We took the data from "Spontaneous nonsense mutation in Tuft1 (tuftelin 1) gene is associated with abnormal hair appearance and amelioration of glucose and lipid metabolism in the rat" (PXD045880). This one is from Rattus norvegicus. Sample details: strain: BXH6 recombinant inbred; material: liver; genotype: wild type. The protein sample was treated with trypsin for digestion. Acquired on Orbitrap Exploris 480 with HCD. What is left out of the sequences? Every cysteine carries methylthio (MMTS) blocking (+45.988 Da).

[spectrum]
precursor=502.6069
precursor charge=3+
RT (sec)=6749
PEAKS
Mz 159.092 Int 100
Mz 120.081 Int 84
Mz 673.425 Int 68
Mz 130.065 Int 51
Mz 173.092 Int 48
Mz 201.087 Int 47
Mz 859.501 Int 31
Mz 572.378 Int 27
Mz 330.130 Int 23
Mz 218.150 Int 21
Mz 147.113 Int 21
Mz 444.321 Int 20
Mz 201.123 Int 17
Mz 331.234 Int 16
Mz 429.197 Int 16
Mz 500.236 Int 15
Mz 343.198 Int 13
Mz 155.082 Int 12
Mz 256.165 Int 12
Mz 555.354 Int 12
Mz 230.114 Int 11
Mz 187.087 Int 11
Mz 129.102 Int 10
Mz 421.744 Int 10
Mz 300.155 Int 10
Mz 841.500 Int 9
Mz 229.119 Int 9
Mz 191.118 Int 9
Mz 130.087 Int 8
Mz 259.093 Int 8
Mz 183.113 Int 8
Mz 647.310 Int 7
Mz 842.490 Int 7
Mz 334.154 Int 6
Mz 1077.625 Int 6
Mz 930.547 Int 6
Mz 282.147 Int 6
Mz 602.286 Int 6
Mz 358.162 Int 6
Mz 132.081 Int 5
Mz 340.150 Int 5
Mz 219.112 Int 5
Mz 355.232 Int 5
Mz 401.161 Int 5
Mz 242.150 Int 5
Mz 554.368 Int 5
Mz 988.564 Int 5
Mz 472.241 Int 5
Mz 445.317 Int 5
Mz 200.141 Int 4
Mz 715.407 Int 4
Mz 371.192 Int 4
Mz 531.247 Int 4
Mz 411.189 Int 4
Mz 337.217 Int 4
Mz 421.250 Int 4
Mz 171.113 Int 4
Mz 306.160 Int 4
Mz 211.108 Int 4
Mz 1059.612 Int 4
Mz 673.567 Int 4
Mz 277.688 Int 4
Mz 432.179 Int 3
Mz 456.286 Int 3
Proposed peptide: AEEVAFWTQLLAK
P(correct): 99%
PTMs: none; Molecular formula: C71H108N16O20; Monoisotopic mass: 1504.7926 Da; Error: +4.2 ppm; Backbone bonds with an ion: 11 of 12; Observed mass: 1504.799 Da
Interpreted peaks:
159.092 → Imm-W
120.081 → Imm-F
673.425 → y(6)
173.092 → a(2)
201.087 → b(2)
859.501 → y(7)
572.378 → y(5)
330.130 → b(3)
218.150 → y(2)
147.113 → y(1)
444.321 → y(4)
201.123 → y(2)-NH3
331.234 → y(3)
429.197 → b(4)
500.236 → b(5)
343.198 → internal-TQL
555.354 → y(5)-NH3
230.114 → internal-TQ
129.102 → y(1)-H2O
421.744 → y(7)-NH3++
300.155 → internal-EVA
841.500 → y(7)-H2O
229.119 → internal-EV
191.118 → internal-AF-CO
130.087 → y(1)-NH3
259.093 → internal-EE
647.310 → b(6)
334.154 → internal-FW
282.147 → internal-EVA-H2O
358.162 → internal-EEV
340.150 → internal-EEV-H2O
219.112 → internal-AF
355.232 → internal-QLL
242.150 → internal-QL
988.564 → y(8)-H2O
472.241 → a(5)
200.141 → y(2)-H2O
411.189 → b(4)-H2O
337.217 → y(6)++
421.250 → y(7)-H2O++
171.113 → internal-VA
306.160 → internal-FW-CO
211.108 → internal-EV-H2O